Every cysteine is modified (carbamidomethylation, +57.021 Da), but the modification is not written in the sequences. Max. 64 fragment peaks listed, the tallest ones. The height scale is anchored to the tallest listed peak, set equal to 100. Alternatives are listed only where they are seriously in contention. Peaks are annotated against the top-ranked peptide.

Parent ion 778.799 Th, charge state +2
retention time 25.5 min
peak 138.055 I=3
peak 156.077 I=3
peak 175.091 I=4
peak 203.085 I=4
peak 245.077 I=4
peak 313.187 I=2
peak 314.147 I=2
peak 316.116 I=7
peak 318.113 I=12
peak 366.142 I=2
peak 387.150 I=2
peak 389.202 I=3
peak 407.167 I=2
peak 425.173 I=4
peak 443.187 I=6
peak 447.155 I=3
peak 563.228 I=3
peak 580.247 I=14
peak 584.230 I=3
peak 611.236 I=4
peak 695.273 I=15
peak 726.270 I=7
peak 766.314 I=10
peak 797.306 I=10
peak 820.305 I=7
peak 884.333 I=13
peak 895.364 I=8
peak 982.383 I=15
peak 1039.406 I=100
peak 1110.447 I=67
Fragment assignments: y1 at 156.077, y3 at 314.147, y4 at 443.187, y5 at 580.247, y6 at 695.273, y7 at 766.314, y8 at 895.364, y9 at 982.383, y10 at 1039.406, y11 at 1110.447, b2 at 203.085, b3 at 318.113, b4 at 447.155, y4-H2O at 425.173, y12-H2O++ at 611.236, a2 at 175.091, internal DE at 245.077, internal ADE at 316.116, internal ADEA at 387.150
Putative peptide: MADEAGSEADHEGTH - firm, 99%
Modified residues: none
Elemental formula: C60H89N19O28S
Calculated monoisotopic mass: 1555.5845 Da
Cleavages seen: 12 of 14
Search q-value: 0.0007
Taxon: Homo sapiens
Order not fixed by the main ion series: M1-A2, G13-T14

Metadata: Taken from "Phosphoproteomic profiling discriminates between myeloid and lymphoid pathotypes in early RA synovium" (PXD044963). The biological material was derived from Homo sapiens. Recorded for this sample: material: synovial tissue biopsy; clinical group: rheumatoid arthritis, myeloid pathotype; treatment: none (treatment-naive); extract: total proteome. Proteins were subjected to digestion with trypsin. The instrument used was Q Exactive.